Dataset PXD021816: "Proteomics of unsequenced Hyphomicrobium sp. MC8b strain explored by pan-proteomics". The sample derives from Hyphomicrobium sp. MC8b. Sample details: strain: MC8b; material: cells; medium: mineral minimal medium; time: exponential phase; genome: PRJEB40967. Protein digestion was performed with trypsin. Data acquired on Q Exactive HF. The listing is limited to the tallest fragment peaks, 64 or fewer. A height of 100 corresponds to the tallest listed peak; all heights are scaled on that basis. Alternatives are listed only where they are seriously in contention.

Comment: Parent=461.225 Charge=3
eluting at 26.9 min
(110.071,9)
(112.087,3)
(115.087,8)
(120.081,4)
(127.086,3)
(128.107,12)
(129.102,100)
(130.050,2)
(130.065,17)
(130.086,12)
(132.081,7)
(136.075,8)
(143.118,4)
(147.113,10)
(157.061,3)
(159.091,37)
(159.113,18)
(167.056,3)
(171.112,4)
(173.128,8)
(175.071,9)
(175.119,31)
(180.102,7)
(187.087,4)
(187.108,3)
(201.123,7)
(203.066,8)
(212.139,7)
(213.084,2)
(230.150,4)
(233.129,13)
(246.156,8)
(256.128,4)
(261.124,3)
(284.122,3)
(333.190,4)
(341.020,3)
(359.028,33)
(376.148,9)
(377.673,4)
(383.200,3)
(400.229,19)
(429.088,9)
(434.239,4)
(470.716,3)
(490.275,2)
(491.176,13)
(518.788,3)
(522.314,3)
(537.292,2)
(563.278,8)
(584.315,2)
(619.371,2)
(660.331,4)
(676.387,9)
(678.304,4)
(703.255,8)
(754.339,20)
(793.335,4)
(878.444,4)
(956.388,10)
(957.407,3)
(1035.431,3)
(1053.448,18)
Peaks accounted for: 147.113 is y1 +K, 333.190 is y2 +W, 434.239 is y3 +T, 563.278 is y4 +E, 678.304 is y5 +D, 793.335 is y6 +D, 956.388 is y7 +Y, 1053.448 is y8 +P, 201.123 is b2 +VT, 129.102 is y1-H2O, 130.086 is y1-NH3, 1035.431 is y8-H2O, 173.128 is a2, 376.148 is internal PYD, 491.176 is internal PYDD, 136.075 is imm. Y, 159.091 is imm. W
Call: VTKPYDDETWK, very strong
Mods: none | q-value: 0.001 | Protein match: Uncharacterized conserved protein, DUF2126 family (SAMN04488557_3179, A0A1I7NS88) | Neutral mass: 1380.653 Da